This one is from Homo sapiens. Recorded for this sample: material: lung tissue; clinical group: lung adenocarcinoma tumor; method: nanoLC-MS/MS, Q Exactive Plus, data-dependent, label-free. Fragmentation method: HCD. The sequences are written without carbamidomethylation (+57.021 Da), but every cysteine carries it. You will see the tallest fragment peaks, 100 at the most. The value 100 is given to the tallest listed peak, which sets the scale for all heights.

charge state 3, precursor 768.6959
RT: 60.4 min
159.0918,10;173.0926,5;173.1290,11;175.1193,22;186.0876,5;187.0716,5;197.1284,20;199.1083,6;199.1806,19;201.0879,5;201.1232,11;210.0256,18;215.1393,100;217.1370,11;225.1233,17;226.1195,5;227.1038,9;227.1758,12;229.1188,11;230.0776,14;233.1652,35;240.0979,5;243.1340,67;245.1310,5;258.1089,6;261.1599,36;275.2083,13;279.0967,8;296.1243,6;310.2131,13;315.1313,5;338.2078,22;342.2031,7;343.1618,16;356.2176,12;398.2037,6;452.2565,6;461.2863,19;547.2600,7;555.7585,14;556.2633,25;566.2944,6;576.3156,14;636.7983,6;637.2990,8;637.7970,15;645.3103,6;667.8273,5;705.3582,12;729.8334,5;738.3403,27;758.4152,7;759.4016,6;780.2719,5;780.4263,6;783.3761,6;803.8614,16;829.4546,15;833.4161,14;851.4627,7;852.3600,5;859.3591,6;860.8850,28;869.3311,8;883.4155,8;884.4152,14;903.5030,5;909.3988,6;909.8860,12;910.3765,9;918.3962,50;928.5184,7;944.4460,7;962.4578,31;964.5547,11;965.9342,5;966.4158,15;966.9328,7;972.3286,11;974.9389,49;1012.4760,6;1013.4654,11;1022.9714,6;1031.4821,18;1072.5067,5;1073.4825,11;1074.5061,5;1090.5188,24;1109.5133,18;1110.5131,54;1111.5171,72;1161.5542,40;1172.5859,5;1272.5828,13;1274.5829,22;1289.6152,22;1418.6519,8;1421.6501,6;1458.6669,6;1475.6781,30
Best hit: ELILDNMGEQAQEQEDWKK
Confidence: very strong, 99%
Elemental formula: C98H154N26O36S | Mass error: -3.5 ppm | Intensity explained: 56% | Bond coverage: 16 of 18 | Measured neutral mass: 2303.066 Da
Labelled peaks: 159.0918: imm. W, 187.0716: internal GE, 199.1806: internal LI-CO, 201.1232: internal LD-CO, 215.1393: a2, 225.1233: b2-H2O, 227.1758: internal LI, 229.1188: internal LD, 230.0776: internal DN, 240.0979: internal EQ-H2O, 243.1340: b2, 258.1089: internal EQ, 275.2083: y2, 315.1313: internal GEQ, 338.2078: b3-H2O, 342.2031: internal ILD, 343.1618: internal LDN, 356.2176: b3, 461.2863: y3, 576.3156: y4, 636.7983: y10-NH3++, 637.2990: y10-NH3++ M+1, 645.3103: y10++, 705.3582: y5, 729.8334: y12-NH3++, 738.3403: y12++, 803.8614: y13++, 833.4161: y6, 860.8850: y14++, 909.3988: y15-H2O++, 909.8860: y15-NH3++, 918.3962: y15++, 944.4460: y7-H2O, 962.4578: y7, 965.9342: y16-H2O++, 974.9389: y16++, 1022.9714: y17-NH3++, 1031.4821: y17++, 1072.5067: y8-H2O, 1073.4825: y8-NH3, 1090.5188: y8, 1161.5542: y9, 1272.5828: y10-NH3, 1289.6152: y10, 1418.6519: y11, 1475.6781: y12